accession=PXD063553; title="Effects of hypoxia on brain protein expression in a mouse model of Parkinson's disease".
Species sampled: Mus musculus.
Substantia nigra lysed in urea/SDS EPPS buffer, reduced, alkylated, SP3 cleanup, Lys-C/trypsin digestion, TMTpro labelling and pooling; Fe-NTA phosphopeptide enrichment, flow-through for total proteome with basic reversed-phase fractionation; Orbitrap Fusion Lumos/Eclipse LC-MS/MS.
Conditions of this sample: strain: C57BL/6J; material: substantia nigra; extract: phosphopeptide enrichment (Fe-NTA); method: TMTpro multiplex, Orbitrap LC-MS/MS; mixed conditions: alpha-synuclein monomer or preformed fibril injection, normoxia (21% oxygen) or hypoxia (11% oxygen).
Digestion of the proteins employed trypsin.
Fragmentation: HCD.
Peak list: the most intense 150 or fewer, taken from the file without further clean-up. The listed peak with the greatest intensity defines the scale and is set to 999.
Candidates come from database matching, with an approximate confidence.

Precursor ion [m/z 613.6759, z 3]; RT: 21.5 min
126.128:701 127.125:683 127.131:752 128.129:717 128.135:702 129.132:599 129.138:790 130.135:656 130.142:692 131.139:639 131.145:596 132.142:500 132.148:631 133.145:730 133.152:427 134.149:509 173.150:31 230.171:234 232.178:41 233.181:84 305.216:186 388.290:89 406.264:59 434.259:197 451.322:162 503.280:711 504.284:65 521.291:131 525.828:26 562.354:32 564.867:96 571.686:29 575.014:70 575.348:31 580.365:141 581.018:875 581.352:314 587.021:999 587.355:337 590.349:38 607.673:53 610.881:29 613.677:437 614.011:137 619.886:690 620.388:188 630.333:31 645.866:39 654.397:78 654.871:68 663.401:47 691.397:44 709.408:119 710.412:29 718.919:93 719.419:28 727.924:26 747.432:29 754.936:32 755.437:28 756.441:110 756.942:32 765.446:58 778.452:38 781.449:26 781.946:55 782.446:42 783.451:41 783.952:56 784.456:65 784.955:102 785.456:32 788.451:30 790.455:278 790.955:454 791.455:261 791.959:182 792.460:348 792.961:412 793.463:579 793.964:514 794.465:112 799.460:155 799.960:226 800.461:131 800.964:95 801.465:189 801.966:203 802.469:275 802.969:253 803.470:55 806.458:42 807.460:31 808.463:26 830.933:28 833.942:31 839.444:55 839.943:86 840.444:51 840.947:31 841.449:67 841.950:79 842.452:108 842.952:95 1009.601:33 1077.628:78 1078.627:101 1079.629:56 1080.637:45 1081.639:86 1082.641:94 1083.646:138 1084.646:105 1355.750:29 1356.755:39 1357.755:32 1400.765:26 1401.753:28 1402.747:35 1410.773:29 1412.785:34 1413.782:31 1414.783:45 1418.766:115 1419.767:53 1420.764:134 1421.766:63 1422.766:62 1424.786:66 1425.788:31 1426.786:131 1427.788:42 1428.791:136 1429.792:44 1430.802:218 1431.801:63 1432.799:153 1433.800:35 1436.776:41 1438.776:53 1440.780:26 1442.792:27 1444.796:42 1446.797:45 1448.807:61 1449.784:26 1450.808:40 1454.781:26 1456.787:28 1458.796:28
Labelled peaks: 126.128 = reporter ion, 127.125 = reporter ion, 127.131 = reporter ion, 128.129 = reporter ion, 128.135 = reporter ion, 129.132 = reporter ion, 129.138 = reporter ion, 130.135 = reporter ion, 130.142 = reporter ion, 131.139 = reporter ion, 131.145 = reporter ion, 132.142 = reporter ion, 132.148 = reporter ion, 133.145 = reporter ion, 133.152 = reporter ion, 134.149 = reporter ion, 305.216 = intact tag, 406.264 = a1, 434.259 = b1, 451.322 = y1, 503.280 = b2-H3PO4, 504.284 = b2-H3PO4 M+1, 562.354 = y2-H2O, 580.365 = y2, 581.018 = prec-H3PO4 3+, 581.352 = prec-H3PO4 3+ M+1, 607.673 = prec-H2O 3+, 610.881 = y5-H2O 2+, 613.677 = prec 3+, 614.011 = prec 3+ M+1, 619.886 = y5 2+, 620.388 = y5 2+ M+1, 630.333 = b5 2+, 645.866 = b6-H3PO4 2+, 654.397 = y6-H3PO4 2+, 691.397 = y3-H2O, 709.408 = y3, 710.412 = y3 M+1, 788.451 = internal PK[+304.2071]EE
Top hit: [+304.2071]-ES[+79.9663]PK[+304.2071]EEK[+304.2071]
Assignment confidence: 99%
Mods: a TMTpro tag on the N-terminus, phosphorylation on S2, a TMTpro tag on K4 and a TMTpro tag on K7
Monoisotopic mass: 1838.0008 Da
Mass error: +2.7 ppm
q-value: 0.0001
From protein: Neurofilament medium polypeptide (Nefm, P08553)
Location: 644-650
Neutral mass: 1838.006 Da
Residues the ladder does not order: P3-K4